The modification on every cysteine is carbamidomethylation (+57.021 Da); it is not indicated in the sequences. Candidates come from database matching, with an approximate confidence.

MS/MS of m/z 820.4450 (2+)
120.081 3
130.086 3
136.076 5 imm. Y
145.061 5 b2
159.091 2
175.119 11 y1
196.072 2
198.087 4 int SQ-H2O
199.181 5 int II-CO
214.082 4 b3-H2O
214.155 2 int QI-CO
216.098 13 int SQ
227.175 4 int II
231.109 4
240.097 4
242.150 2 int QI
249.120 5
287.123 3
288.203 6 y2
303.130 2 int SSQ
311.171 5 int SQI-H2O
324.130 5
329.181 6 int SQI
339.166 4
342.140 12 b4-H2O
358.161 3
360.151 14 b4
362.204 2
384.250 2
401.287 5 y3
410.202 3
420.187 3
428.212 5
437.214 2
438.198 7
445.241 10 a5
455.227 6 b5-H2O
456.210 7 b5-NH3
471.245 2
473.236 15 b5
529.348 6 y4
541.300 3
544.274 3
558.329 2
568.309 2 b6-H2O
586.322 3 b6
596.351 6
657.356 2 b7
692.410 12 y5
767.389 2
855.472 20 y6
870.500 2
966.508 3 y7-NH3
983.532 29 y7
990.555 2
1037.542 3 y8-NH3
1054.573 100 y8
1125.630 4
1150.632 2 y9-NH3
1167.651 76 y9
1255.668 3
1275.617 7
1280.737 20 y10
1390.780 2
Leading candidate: GSSQIIAQYYQLIR
ID confidence: 99%
Modifications: none
Formula: C74H118N20O22
Precursor mass error: +1.5 ppm
Matched intensity: 81%
Bond coverage: 11 of 13
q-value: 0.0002
Residues whose order the peaks leave open: G1-S2, S3-Q4

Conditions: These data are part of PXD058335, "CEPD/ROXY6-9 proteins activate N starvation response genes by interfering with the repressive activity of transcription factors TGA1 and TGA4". Organism(s): Arabidopsis thaliana. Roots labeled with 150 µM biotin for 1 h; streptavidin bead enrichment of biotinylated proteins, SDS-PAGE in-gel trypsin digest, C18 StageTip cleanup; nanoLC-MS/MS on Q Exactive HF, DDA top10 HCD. Recorded for this sample: strain: Col-0; material: root; treatment: biotin 150 µM, 1 h; extract: streptavidin pull-down of biotinylated proteins. Peptides were generated by digestion with trypsin. Analysis was carried out on Q Exactive HF. Peaks come from MaxQuant's processed lists, in which most multiply charged fragments are given as 1+.